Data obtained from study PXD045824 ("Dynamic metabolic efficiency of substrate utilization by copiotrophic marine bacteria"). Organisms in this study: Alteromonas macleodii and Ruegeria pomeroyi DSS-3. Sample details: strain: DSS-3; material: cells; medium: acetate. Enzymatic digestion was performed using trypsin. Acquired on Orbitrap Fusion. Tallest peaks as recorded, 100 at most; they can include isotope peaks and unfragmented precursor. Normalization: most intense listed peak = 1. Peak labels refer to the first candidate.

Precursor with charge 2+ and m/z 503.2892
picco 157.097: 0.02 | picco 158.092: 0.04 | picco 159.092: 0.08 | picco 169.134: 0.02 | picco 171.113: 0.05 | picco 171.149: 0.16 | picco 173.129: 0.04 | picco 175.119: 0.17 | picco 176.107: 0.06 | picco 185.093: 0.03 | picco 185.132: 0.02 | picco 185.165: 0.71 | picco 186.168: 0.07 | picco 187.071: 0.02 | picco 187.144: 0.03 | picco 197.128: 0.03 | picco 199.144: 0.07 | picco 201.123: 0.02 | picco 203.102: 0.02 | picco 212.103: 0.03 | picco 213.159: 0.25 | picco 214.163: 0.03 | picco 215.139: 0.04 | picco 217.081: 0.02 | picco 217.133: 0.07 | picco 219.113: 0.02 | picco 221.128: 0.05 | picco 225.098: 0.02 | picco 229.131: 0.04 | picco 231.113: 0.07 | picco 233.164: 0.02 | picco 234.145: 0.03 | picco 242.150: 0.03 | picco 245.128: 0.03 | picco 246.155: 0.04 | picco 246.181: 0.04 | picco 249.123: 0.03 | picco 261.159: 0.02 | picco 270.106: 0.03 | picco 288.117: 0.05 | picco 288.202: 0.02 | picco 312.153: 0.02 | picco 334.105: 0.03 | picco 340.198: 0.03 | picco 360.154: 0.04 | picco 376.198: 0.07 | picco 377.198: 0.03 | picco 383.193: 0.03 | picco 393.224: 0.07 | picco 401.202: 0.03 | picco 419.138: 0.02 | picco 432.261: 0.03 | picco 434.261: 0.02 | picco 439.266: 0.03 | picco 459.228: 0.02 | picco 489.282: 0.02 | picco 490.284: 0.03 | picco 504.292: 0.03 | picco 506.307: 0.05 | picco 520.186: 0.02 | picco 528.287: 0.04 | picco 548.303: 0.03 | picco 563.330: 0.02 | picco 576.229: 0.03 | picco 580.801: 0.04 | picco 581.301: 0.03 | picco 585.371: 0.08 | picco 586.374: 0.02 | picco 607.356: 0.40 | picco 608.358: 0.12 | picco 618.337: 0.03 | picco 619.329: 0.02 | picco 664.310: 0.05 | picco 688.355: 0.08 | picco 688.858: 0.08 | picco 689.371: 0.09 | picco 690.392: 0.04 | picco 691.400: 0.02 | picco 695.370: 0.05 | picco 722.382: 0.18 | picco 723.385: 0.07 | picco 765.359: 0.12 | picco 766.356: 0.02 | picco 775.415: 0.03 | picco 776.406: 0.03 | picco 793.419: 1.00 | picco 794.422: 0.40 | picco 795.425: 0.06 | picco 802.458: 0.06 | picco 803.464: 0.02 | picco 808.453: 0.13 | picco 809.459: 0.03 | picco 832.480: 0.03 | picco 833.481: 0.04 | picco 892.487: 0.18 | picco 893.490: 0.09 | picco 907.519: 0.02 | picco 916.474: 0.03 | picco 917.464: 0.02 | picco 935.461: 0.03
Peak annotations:
- 175.12: y(1)+
- 246.16: y(2)+
- 393.22: y(3)+
- 506.31: y(4)+
- 607.36: y(5)+
- 722.38: y(6)+
- 793.42: y(7)+
- 892.49: y(8)+
- 213.16: b(2)+
- 158.09: y(1)-NH3+
- 229.13: y(2)-NH3+
- 376.20: y(3)-NH3+
- 489.28: y(4)-NH3+
- 775.42: y(7)-H2O+
- 185.17: a(2)+
- 171.11: int(VA)
- 187.07: int(AD)
- 187.14: int(TL-CO)
- 197.13: int(TL-H2O)
- 215.14: int(TL)
- 217.08: int(DT)
- 219.11: int(FA)
- 233.16: int(LF-CO)
- 261.16: int(LF)
- 270.11: int(ADT-H2O)
- 288.12: int(ADT)
- 401.20: int(ADTL)
- 186.17: a(2)+ isotope
- 214.16: b(2)+ isotope
- 377.20: y(3)-NH3+ isotope
- 608.36: y(5)+ isotope
- 723.39: y(6)+ isotope
- 794.42: y(7)+ isotope
- 795.43: y(7)+ 2nd isotope
- 893.49: y(8)+ isotope
Possible sequences: {"IVADTLFAR": "99%"}
Mods: none; Calculated monoisotopic mass: 1004.5655 Da; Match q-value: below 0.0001; From protein: Transcriptional regulator, GntR family (SPO1553, Q5LT61); Protein positions: 21-29; Stretches of unproven order: none
Another precursor seems to contribute: VVLFNSLSK (2+, m/z 503.80): b(2)+ 199.14, y(2)+ 234.15, y(4)+ 434.26, y(5)+ 548.30, y(6)+ 695.37, y(7)+ 808.45, y(8)+ 907.52